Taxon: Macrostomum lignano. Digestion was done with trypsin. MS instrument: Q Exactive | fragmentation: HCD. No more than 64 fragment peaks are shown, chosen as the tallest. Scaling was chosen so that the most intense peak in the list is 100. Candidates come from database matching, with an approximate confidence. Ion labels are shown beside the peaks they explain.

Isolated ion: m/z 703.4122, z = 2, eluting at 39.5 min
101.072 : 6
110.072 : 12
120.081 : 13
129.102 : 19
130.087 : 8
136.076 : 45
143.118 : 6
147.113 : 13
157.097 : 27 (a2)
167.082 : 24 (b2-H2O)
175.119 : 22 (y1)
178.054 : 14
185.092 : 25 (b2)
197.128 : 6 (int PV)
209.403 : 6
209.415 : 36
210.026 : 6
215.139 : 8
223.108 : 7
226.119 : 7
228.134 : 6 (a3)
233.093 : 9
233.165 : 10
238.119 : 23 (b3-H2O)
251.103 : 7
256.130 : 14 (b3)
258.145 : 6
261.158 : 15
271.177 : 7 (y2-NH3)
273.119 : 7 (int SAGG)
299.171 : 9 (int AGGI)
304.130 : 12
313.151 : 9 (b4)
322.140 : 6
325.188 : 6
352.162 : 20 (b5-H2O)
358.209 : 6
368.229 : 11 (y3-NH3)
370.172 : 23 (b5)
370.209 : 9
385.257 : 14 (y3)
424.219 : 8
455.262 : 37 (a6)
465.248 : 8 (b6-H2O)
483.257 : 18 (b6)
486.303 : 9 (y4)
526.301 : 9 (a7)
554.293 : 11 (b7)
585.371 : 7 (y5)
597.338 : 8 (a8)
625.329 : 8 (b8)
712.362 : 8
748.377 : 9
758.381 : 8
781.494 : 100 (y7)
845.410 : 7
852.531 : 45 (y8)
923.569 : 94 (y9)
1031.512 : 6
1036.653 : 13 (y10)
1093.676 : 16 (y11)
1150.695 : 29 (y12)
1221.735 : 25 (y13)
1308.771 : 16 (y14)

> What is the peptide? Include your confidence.
PSAGGIAAPVVTPLR - 0.99

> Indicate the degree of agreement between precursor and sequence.
The calculated m/z equals 703.4117; accordingly, the error equals +0.7 ppm.